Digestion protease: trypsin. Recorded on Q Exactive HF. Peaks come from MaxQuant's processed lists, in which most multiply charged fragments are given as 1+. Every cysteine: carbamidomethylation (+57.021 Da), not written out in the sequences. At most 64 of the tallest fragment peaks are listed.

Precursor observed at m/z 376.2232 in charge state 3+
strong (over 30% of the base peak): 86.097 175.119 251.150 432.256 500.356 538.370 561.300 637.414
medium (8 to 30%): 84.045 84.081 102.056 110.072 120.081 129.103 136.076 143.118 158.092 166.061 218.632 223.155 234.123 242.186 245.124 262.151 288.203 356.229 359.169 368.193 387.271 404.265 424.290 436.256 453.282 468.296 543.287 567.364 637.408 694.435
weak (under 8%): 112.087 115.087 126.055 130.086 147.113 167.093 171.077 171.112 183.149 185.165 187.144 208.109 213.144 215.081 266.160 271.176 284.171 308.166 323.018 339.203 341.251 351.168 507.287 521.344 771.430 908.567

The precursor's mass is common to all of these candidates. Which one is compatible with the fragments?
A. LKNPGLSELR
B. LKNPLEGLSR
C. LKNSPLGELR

Final answer: B, LKNPLEGLSR.

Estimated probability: 99%
Peak annotations: 84.045 imm E-H2O | 84.081 imm K-NH3 | 86.097 imm L/I | 102.056 imm E | 112.087 imm R-NH3 | 143.118 internal GL-CO | 158.092 y(1)-NH3 | 171.112 internal GL | 175.119 y(1) | 218.632 b(4)-NH3++ | 242.186 b(2) | 245.124 y(2)-NH3 | 262.151 y(2) | 339.203 b(3)-NH3 | 356.229 b(3) | 432.256 y(4) | 436.256 b(4)-NH3 | 453.282 b(4) | 507.287 y(9)++ | 543.287 y(5)-H2O | 561.300 y(5) | 771.430 y(7)